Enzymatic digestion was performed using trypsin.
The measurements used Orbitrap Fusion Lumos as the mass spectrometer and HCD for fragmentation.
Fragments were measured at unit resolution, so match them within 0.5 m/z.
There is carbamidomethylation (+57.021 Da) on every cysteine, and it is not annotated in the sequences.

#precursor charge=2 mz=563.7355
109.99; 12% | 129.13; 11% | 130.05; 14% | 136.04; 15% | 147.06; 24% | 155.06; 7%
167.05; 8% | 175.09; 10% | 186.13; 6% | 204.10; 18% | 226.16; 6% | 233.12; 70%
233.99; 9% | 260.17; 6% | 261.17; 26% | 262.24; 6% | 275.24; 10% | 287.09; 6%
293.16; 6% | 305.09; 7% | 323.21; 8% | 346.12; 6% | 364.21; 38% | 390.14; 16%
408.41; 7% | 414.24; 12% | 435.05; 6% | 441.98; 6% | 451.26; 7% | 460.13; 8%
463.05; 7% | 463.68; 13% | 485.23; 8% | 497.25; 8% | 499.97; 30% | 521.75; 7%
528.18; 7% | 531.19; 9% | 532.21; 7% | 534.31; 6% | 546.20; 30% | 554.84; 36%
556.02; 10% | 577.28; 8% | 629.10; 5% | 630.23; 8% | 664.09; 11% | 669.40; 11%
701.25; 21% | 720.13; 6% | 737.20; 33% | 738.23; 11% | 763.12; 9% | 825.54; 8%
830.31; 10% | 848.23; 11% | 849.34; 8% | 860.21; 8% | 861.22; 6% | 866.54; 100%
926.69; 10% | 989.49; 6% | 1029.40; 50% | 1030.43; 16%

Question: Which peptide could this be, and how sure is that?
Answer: PYECNVCGK
Conf.: 0.99

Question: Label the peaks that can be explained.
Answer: {"y1-H2O": 129.13, "y1-NH3": 130.05, "imm. Y": 136.04, "y1": 147.06, "y2-H2O": 186.13, "y2": 204.10, "a2": 233.12, "b2": 261.17, "y3-H2O": 346.12, "y3": 364.21, "b3": 390.14, "y4": 463.05, "parent-H2O 2+": 554.84, "y5": 577.28, "b5": 664.09, "y6-NH3": 720.13, "y6": 737.20, "y6 iso1": 738.23, "b6": 763.12, "y7-H2O": 848.23, "y7": 866.54, "y8": 1029.40, "y8 iso1": 1030.43}

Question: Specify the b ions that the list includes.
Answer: b2, b3, b5 and b6.

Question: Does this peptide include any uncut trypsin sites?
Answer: No.

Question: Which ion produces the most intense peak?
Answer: The ion y7 accounts for m/z 866.54: the last 7 residues (ECNVCGK), charge 1+.